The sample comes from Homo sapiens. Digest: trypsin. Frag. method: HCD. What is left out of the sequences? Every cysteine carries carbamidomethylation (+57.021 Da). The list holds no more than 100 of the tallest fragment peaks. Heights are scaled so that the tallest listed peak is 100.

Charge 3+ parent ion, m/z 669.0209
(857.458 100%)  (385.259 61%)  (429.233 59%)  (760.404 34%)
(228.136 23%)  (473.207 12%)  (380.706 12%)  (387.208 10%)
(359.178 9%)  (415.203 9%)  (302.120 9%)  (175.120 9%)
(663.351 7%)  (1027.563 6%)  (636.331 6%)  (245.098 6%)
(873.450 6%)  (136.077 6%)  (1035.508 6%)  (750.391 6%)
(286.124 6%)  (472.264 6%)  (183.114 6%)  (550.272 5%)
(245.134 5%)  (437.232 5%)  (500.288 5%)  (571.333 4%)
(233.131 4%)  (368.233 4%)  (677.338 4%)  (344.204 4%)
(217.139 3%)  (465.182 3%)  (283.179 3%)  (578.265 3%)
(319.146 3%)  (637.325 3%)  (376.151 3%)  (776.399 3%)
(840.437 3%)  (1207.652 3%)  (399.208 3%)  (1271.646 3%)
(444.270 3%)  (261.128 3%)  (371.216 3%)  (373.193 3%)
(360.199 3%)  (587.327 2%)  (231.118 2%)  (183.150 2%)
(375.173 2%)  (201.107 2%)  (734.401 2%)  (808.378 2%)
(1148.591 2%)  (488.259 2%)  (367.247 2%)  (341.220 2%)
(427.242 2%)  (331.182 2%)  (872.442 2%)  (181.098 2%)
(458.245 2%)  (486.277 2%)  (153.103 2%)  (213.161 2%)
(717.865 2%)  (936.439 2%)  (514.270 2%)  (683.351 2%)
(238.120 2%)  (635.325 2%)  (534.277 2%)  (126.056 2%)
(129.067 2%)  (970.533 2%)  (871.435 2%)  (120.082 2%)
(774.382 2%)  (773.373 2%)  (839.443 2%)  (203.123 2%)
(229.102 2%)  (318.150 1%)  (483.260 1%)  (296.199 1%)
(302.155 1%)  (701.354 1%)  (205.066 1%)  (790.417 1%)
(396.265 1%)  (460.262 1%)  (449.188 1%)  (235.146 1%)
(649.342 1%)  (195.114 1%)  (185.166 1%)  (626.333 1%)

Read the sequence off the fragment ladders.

Precursor (3+) at m/z 669.0209: neutral mass 2004.041 Da.

Start at 19.018 (water plus a proton) and follow the y series from the C-terminus:
y1 175.120: +156.102 = R
y3 385.259: +210.139 = a gap that could be L/I + P
y4 500.288: +115.029 = D
y5 663.351: +163.063 = Y
y6 760.404: +97.053 = P
y7 857.458: +97.054 = P
y9 1027.563: +170.105 = a gap that could be A + V, or G + L/I
y11 1271.646: +244.083 = a gap that could be D + E, or M(+15.99) + P
Spacing between the final y ion and MH+: 733.40 = a gap that this step does not resolve

From a start of one proton (1.007), the b ions read from the N-terminal end:
b? 129.067: +128.060 = a gap that could be Q, or A + G
b? 228.136: +99.069 = V
b? 359.178: +131.042 = M
b? 472.264: +113.086 = L/I
b? 571.333: +99.069 = V
b? 734.401: +163.068 = Y
b? 1035.508: +301.107 = a gap that could be D + W
b? 1148.591: +113.083 = L/I

Between the cleavages of b 1035.508 and y 1027.563, by the precursor mass: 57.02 = G

So far the sequence reads [128.060 Da]VMLVY[244.083 Da]GLPPYD[210.139 Da]R, with masses in place of the unread parts. Leu and Ile weigh the same, so both are written L.

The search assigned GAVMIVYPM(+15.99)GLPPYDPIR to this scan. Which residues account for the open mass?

128.060 Da is GA, whose residues add up to 128.059.
244.083 Da is PM(+15.99), whose residues add up to 244.088.
210.139 Da is PI, whose residues add up to 210.137.
Whole peptide: calculated 2004.021 Da, measured 2004.041.

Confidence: 99%
Assignments: 175.120 (y1), 385.259 (y3), 500.288 (y4), 663.351 (y5), 760.404 (y6), 380.706 (y6++), 857.458 (y7), 429.233 (y7++), 1027.563 (y9), 1271.646 (y11), 636.331 (y11++), 717.865 (y12++), 626.333 (y16+++), 129.067 (b2), 228.136 (b3), 359.178 (b4), 472.264 (b5), 571.333 (b6), 734.401 (b7), 1035.508 (b10), 1148.591 (b11), 367.247 (y3-H2O), 368.233 (y3-NH3), 483.260 (y4-NH3), 839.443 (y7-H2O), 840.437 (y7-NH3), 1207.652 (y11-CH4SO), 331.182 (a4), 444.270 (a5), 185.166 (IV-CO internal), 195.114 (PP internal), 203.123 (VM-CO internal), 205.066 (M(+15.99)G internal), 213.161 (IV internal), 217.139 (MI-CO internal), 231.118 (VM internal), 245.098 (PM(+15.99) internal), 245.134 (MI internal), 302.120 (PM(+15.99)G internal), 302.155 (AVM internal), 318.150 (M(+15.99)GL internal), 344.204 (VMI internal), 376.151 (PYD internal), 415.203 (PM(+15.99)GL internal), 465.182 (YPM(+15.99)G internal), 473.207 (PPYD internal), 136.077 (Y immonium)